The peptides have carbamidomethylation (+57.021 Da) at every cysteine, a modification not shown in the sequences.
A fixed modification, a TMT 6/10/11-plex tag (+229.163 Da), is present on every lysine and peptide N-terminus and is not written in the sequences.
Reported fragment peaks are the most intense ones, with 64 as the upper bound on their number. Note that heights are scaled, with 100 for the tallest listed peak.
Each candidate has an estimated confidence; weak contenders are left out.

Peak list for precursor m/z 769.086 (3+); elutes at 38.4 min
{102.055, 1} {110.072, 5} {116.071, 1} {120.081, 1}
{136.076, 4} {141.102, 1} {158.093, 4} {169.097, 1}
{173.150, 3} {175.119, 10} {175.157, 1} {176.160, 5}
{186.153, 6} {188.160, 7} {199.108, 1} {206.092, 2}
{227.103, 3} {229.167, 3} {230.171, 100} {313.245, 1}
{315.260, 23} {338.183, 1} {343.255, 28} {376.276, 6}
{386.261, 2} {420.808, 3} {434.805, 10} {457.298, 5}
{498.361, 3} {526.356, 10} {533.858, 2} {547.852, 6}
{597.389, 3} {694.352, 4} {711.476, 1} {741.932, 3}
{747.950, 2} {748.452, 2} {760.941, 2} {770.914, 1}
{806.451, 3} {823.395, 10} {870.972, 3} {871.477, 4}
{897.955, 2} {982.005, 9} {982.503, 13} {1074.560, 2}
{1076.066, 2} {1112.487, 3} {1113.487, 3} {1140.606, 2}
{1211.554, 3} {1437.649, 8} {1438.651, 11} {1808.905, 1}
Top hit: no peptide assigned

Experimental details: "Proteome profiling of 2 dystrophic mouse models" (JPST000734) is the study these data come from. Sampled organism(s): Mus musculus. Conditions of this sample: strain: C57BL/6 background; material: tibialis anterior muscle; health: mixed: healthy and Duchenne muscular dystrophy models; time: 80 weeks of age; multiplexed genotypes: wild type, mdx, mdx52 (3 mice each); fraction: IEF fraction 62. Proteins were cut into peptides with trypsin. Which instrument and fragmentation? Q Exactive and HCD.